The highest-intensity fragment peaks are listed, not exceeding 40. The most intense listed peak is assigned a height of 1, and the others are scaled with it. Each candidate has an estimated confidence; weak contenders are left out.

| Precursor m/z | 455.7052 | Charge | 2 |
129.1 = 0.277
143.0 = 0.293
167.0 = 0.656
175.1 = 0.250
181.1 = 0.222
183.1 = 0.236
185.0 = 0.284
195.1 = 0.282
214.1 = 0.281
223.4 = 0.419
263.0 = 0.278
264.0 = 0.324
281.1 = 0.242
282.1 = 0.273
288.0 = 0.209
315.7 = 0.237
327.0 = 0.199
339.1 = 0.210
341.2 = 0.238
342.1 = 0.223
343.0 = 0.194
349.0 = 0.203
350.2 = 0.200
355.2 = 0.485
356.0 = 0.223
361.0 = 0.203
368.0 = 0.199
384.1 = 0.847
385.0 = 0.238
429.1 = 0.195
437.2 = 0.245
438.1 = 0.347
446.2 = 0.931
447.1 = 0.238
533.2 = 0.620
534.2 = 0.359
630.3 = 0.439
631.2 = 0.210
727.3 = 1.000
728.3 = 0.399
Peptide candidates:
  LS(+79.97)PSPSSR | 0.70
  LS(+79.97)PSSSPR | 0.15
  anything else | 0.15
Marked peaks (first sequence): 175.1 [y1]; 183.1 [b2-H3PO4]; 263.0 [b2-H2O]; 281.1 [b2]; 315.7 [y6^2]; 349.0 [y3]; 437.2 [a4]; 446.2 [y4]; 533.2 [y5]; 630.3 [y6]

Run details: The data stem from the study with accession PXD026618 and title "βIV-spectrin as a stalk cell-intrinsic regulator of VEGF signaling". organism=Mus musculus. Recorded for this sample: material: endothelial cells; extract: phosphopeptide enrichment, Fe-NTA. Measured on Orbitrap Fusion Lumos. Low-resolution MS/MS; allow 0.5 m/z on fragment masses.